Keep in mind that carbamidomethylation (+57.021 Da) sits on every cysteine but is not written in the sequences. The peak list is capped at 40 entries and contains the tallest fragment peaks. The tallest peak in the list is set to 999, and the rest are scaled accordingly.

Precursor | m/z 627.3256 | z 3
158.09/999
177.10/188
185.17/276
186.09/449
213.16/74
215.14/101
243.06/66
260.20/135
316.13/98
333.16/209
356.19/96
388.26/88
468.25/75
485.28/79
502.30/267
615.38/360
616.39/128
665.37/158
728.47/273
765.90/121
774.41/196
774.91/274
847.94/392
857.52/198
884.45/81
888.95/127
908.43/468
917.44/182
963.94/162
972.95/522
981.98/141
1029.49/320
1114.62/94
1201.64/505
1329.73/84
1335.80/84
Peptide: NAFSMKSEQELLNQLK
Certainty: 99%
Molecular formula: C81H134N22O27S
Monoisotopic mass: 1878.9509 Da
Precursor error: +2.1 ppm
Explained intensity: 63%
Bond coverage: 11 of 15
Peak identities: y2 = 260.20 | y3 = 388.26 | y4 = 502.30 | y5 = 615.38 | y6 = 728.47 | y7 = 857.52 | y9 = 1114.62 | y10 = 1201.64 | y11 = 1329.73 | y11(2+) = 665.37 | y13(2+) = 774.41 | y14(2+) = 847.94 | b2 = 186.09 | b3 = 333.16 | y4-NH3 = 485.28 | y13-NH3(2+) = 765.90 | b3-NH3 = 316.13 | a2 = 158.09 | int. LNQ = 356.19 | y13(2+) iso1 = 774.91

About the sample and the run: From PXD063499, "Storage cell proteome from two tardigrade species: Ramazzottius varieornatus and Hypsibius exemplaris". Organisms in this study: Ramazzottius varieornatus and Hypsibius exemplaris. The sample: material: storage cells; treatment: starved 48 h. Digest: trypsin. Spectra from Orbitrap Exploris 480, fragmentation method HCD.